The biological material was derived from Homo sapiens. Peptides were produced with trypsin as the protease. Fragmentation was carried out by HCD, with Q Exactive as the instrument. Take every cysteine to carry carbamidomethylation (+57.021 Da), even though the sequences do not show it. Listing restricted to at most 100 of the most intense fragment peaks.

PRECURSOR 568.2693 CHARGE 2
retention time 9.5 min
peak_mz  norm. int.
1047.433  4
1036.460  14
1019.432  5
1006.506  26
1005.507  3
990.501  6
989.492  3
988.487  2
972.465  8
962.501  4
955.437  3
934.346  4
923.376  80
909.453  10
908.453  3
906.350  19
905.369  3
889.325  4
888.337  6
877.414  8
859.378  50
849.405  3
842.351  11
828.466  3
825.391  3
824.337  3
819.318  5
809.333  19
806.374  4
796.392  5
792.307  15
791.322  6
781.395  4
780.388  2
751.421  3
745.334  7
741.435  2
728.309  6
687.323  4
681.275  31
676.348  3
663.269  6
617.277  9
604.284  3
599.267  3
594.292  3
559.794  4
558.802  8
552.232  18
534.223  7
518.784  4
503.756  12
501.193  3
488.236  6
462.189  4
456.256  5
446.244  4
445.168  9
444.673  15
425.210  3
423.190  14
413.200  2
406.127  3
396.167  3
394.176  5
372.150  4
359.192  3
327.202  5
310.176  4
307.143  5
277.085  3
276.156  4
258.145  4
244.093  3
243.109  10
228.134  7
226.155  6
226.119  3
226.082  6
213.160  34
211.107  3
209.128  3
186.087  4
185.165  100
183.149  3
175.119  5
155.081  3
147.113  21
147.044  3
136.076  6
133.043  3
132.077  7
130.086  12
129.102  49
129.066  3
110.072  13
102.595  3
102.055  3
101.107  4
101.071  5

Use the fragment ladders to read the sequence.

For precursor m/z 568.2693 and charge 2+: neutral mass 1134.524 Da.

Reading the y ions from the C-terminus, with water plus a proton (19.018) as the start:
y1 147.113: +128.095 = K
y2 276.156: +129.043 = E
y3 423.190: +147.034 = M(+15.99)
y4 552.232: +129.042 = E
y5 681.275: +129.043 = E
y6 809.333: +128.058 = Q
y7 923.376: +114.043 = N
y8 1036.460: +113.084 = L/I
Gap between the last y ion and the whole peptide (MH+): 99.07 = V

b series (read from the N-terminus; start 1.007, a proton):
b2 213.160: +212.153 = possibly L/I + V
b3 327.202: +114.042 = N

Match: VLNQEEM[+15.9949]EK, calculated mass 1134.523 Da. These steps cannot tell L from I.

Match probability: 99%
Peak identities: 101.07 -> immonium Q, 101.11 -> immonium K, 102.06 -> immonium E, 129.10 -> y1-H2O, 130.09 -> y1-NH3, 147.11 -> y1, 185.17 -> a2, 213.16 -> b2, 228.13 -> LN internal, 243.11 -> NQ internal, 258.15 -> y2-H2O, 276.16 -> y2, 277.09 -> EM[+15.9949] internal, 310.18 -> b3-NH3, 327.20 -> b3, 359.19 -> y3-CH4SO, 372.15 -> NQE internal, 396.17 -> y6-H2O++, 406.13 -> EEM[+15.9949] internal, 423.19 -> y3, 462.19 -> y7++, 488.24 -> y4-CH4SO, 501.19 -> NQEE internal, 534.22 -> y4-H2O, 552.23 -> y4, 617.28 -> y5-CH4SO, 663.27 -> y5-H2O, 681.28 -> y5, 745.33 -> y6-CH4SO, 791.32 -> y6-H2O, 792.31 -> y6-NH3, 809.33 -> y6, 859.38 -> y7-CH4SO, 905.37 -> y7-H2O, 906.35 -> y7-NH3, 923.38 -> y7, 972.47 -> y8-CH4SO, 1019.43 -> y8-NH3, 1036.46 -> y8